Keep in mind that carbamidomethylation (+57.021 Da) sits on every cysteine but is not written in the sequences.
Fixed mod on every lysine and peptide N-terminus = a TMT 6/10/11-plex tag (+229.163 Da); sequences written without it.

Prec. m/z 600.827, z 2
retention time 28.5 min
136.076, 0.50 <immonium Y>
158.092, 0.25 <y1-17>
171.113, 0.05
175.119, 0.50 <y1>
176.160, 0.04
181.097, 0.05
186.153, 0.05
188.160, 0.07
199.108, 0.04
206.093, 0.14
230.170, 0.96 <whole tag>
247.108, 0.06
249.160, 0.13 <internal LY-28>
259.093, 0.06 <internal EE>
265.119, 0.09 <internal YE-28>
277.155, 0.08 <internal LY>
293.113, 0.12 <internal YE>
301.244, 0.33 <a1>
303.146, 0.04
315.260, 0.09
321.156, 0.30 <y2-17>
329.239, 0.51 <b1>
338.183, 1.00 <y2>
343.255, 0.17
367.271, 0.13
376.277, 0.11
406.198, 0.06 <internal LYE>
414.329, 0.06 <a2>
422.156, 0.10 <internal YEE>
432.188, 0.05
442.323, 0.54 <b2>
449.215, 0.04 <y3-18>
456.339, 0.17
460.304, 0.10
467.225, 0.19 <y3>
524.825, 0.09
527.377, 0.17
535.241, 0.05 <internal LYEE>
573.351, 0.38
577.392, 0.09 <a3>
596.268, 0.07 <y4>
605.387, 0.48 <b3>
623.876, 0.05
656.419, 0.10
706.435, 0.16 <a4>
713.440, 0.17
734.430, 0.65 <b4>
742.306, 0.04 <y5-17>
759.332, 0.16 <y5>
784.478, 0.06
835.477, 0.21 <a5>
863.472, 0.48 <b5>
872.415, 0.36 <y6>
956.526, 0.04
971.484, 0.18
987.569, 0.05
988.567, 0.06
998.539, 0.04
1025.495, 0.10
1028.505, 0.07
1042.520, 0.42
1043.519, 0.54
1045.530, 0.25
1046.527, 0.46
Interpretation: VLYEEYR
Confidence in the match: high, 99%
Modifications: only the fixed ones; Calculated monoisotopic mass: 1199.6389 Da; Intensity explained: 65%; Bonds covered: 6 of 6; Source protein: Na(+)/citrate cotransporter (Slc13a5, Q8CJ44); Protein positions: 305-311; Order taken from the database: none

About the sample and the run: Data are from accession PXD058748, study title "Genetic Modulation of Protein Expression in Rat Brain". Organism of origin: Rattus norvegicus. Conditions of this sample: material: whole brain. The protease used was trypsin. The instrument in this experiment was Orbitrap Fusion; ions were fragmented by HCD.